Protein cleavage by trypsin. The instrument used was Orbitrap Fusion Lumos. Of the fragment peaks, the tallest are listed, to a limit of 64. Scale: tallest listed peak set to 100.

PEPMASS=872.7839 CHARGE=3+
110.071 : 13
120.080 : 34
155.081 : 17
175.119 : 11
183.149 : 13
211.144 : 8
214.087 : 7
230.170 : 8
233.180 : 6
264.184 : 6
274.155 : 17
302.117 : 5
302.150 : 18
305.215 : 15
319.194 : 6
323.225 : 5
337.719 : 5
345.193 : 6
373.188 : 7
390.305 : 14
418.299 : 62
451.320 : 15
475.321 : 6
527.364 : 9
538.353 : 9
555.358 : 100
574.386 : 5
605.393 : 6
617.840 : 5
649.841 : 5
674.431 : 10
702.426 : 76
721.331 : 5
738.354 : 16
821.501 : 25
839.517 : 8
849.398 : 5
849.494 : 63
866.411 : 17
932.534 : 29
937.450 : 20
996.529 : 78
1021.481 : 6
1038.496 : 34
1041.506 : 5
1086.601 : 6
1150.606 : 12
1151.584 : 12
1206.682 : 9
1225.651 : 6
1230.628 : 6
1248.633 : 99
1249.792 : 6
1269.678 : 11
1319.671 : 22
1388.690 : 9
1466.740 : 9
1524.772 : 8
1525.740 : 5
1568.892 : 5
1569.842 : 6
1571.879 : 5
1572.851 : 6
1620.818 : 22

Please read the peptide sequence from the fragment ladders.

The precursor is at m/z 872.7839, its charge is 3+, and its neutral mass is 2615.330 Da.

The y series is read from the C-terminus and starts from water plus a proton (19.018):
y1 175.119: +156.101 = R
y? 738.354: +563.235 = an unresolved gap
y? 866.411: +128.057 = Q
y? 937.450: +71.039 = A
y? 1038.496: +101.046 = T
y? 1151.584: +113.088 = L/I
y? 1248.633: +97.049 = P
y? 1319.671: +71.038 = A
y? 1466.740: +147.069 = F
y? 1620.818: +154.078 = a gap, perhaps G + P
Remainder from the last y ion to MH+: 995.52 = an unresolved gap

b series | from N-terminus | start H+ (1.007):
b1 418.299: +417.292 = L/I with the terminal +304.21
b2 555.358: +137.059 = H
b3 702.426: +147.068 = F
b4 849.494: +147.068 = F
b5 996.529: +147.035 = M(+15.99)
b7 1150.606: +154.077 = a gap, perhaps G + P

The steps fix (tmtpro)-LHFFM(ox)[154.077 Da]FAPLTAQ[563.235 Da]R, where a mass stands for residues that they leave open. Any L could be I.

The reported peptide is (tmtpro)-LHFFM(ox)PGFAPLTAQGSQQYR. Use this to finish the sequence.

The gap of 154.077 is PG, calculated 154.074.
The gap of 563.235 is GSQQY, calculated 563.234.
Calculated mass 2615.328 Da; observed 2615.330 Da.

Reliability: very strong, 99%
Peak annotations: y1 (175.119), y6 (738.354), y7 (866.411), y8 (937.450), y9 (1038.496), y10 (1151.584), y11 (1248.633), y12 (1319.671), y13 (1466.740), y15 (1620.818), b1 (418.299), b2 (555.358), b3 (702.426), b4 (849.494), b5 (996.529), b7 (1150.606), y6-NH3 (721.331), y11-H2O (1230.628), b5-CH4SO (932.534), b7-CH4SO (1086.601), a1 (390.305), a2 (527.364), a3 (674.431), a4 (821.501), internal-PG (155.081), internal-PL-CO (183.149), internal-PL (211.144), internal-M(ox)PG (302.117), internal-PGF (302.150), internal-PGFA (373.188), H immonium (110.071), F immonium (120.080), tag ion (305.215)